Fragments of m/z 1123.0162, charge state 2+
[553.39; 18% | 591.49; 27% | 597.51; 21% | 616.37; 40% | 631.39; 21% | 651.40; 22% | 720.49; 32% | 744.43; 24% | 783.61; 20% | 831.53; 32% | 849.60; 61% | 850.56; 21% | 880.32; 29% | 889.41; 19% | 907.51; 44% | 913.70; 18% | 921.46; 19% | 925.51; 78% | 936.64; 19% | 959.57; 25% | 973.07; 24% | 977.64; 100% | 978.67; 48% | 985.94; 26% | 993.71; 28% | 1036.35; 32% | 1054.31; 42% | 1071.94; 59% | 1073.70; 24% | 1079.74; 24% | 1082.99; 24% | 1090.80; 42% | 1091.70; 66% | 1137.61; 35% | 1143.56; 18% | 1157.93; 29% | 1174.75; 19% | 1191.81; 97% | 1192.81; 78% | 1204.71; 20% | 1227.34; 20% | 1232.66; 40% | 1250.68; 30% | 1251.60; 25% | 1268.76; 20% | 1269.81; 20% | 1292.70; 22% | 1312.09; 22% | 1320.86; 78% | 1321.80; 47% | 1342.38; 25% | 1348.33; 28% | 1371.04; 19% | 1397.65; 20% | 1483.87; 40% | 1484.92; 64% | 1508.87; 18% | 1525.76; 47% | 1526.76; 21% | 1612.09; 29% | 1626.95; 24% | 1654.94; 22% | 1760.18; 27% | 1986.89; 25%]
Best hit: QTIFTEEQLDN(deam)YQENPFK
How sure: 70%
Assigned peaks:
[553.39; 18% = unassigned | 591.49; 27% = b5 | 597.51; 21% = unassigned | 616.37; 40% = unassigned | 631.39; 21% = unassigned | 651.40; 22% = unassigned | 720.49; 32% = b6 | 744.43; 24% = unassigned | 783.61; 20% = unassigned | 831.53; 32% = b7-H2O | 849.60; 61% = b7 | 850.56; 21% = b7 M+1 | 880.32; 29% = unassigned | 889.41; 19% = unassigned | 907.51; 44% = unassigned | 913.70; 18% = unassigned | 921.46; 19% = unassigned | 925.51; 78% = y7 | 936.64; 19% = unassigned | 959.57; 25% = b8-H2O | 973.07; 24% = unassigned | 977.64; 100% = b8 | 978.67; 48% = b8 M+1 | 985.94; 26% = unassigned | 993.71; 28% = unassigned | 1036.35; 32% = unassigned | 1054.31; 42% = unassigned | 1071.94; 59% = unassigned | 1073.70; 24% = b9-NH3 | 1079.74; 24% = unassigned | 1082.99; 24% = unassigned | 1090.80; 42% = b9 | 1091.70; 66% = unassigned | 1137.61; 35% = unassigned | 1143.56; 18% = unassigned | 1157.93; 29% = unassigned | 1174.75; 19% = unassigned | 1191.81; 97% = unassigned | 1192.81; 78% = unassigned | 1204.71; 20% = unassigned | 1227.34; 20% = unassigned | 1232.66; 40% = unassigned | 1250.68; 30% = unassigned | 1251.60; 25% = unassigned | 1268.76; 20% = y10 | 1269.81; 20% = y10 M+1 | 1292.70; 22% = unassigned | 1312.09; 22% = unassigned | 1320.86; 78% = b11 | 1321.80; 47% = b11 M+1 | 1342.38; 25% = unassigned | 1348.33; 28% = unassigned | 1371.04; 19% = unassigned | 1397.65; 20% = unassigned | 1483.87; 40% = b12 | 1484.92; 64% = unassigned | 1508.87; 18% = y12-NH3 | 1525.76; 47% = y12 | 1526.76; 21% = y12 M+1 | 1612.09; 29% = b13 | 1626.95; 24% = unassigned | 1654.94; 22% = y13 | 1760.18; 27% = unassigned | 1986.89; 25% = unassigned]

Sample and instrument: Digested with trypsin. Spectrometer: LTQ Orbitrap Velos. Fragments were measured at unit resolution, so match them within 0.5 m/z.